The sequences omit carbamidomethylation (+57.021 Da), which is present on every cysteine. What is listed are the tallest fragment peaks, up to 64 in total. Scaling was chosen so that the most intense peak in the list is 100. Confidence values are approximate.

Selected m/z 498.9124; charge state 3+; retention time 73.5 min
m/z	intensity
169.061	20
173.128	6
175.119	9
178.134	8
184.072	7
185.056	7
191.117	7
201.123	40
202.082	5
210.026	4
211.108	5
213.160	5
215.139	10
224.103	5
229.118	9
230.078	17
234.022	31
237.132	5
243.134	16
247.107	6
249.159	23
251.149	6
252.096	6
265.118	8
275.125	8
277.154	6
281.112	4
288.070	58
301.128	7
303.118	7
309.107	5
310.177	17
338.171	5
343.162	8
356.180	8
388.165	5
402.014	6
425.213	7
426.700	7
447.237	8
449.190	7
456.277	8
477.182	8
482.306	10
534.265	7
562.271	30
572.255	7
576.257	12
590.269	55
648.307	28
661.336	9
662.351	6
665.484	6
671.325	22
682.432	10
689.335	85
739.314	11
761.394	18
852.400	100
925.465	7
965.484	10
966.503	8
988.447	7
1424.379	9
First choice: NDLVEYINSHYK (confidence 90%)
Mods: none; Molecular formula: C67H99N17O22; Monoisotopic mass: 1493.7151 Da; Precursor mass error: +0.2 ppm; Share of listed intensity explained: 12%; Precursor neutral mass: 1493.715 Da; Order taken from the database: N1-D2, V4-Y6, Y11-K12
Peak labels:
| m/z | ion |
|---|---|
| 202.082 | a2 |
| 230.078 | b2 |
| 310.177 | y2 |
| 343.162 | b3 |
| 447.237 | y3 |
| 534.265 | y4 |
| 648.307 | y5 |
| 761.394 | y6 |

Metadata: Experimental condition: organism: Carassius carassius. The protease used was trypsin. The mass spectrometer used for acquisition was Q Exactive.